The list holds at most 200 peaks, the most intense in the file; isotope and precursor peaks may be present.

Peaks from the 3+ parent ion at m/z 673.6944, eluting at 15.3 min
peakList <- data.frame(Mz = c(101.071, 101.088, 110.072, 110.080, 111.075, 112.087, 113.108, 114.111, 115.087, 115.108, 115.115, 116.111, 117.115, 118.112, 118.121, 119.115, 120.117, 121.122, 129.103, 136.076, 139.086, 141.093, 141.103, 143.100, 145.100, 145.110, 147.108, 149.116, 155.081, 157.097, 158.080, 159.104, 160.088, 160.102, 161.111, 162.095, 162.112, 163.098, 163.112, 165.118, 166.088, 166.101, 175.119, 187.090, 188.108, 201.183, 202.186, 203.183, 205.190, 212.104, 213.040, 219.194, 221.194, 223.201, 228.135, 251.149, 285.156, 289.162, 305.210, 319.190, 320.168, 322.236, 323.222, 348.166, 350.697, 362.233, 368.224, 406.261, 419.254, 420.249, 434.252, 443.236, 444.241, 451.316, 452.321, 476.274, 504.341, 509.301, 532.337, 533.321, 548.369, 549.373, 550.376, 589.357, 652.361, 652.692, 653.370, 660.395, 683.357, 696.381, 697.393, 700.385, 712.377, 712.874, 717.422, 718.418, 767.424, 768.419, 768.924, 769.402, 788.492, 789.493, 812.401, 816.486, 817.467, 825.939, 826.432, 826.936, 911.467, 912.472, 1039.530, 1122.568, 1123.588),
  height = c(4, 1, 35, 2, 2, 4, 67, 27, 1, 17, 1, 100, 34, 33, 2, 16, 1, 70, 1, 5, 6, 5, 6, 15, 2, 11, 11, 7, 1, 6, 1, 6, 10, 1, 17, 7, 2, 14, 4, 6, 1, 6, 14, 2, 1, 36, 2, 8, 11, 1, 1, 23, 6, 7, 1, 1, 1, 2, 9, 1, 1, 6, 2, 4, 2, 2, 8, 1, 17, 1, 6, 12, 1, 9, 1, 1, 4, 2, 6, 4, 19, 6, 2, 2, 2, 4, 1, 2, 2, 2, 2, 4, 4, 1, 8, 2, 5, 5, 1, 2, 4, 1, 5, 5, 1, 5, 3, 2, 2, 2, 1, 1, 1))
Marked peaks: 101.071 is imm. Q | 112.087 is imm. R-NH3 | 113.108 is tag reporter | 114.111 is tag reporter | 115.108 is tag reporter | 115.115 is tag reporter | 116.111 is tag reporter | 117.115 is tag reporter | 118.112 is tag reporter | 118.121 is tag reporter | 119.115 is tag reporter | 120.117 is tag reporter | 121.122 is tag reporter | 175.119 is y1 | 289.162 is y2 | 350.697 is y6(2+) | 419.254 is b1 | 443.236 is y4 | 444.241 is y4 isotope | 504.341 is a2 | 532.337 is b2 | 589.357 is b3 | 652.361 is precursor-CH4SO(3+) | 652.692 is precursor-CH4SO(3+) isotope | 660.395 is b4 | 683.357 is y6-NH3 | 700.385 is y6 | 717.422 is b5 | 788.492 is a6 | 789.493 is a6 isotope | 812.401 is y7-NH3 | 816.486 is b6 | 911.467 is y8-NH3 | 1039.530 is y9-NH3
Proposed peptide: (itraq8)-NIGAGVM(ox)QVETRPGNR
Reliability: 99%
Mass error: -1.0 ppm
Backbone bonds with an ion: 10 of 15
Stretches of unproven order: M7-E10, T11-R12, P13-G14

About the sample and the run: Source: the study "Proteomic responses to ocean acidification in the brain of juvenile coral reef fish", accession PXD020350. This sample is of Acanthochromis polyacanthus origin. The sample: material: whole brain; time: juvenile, 5 weeks old; extract: protein, tryptic peptides, SCX fractionated; mixed channels: control and elevated CO2 (short-term, long-term, inter-generational) for sensitive and tolerant parental phenotypes. The protease here was trypsin. The instrument used was Q Exactive HF.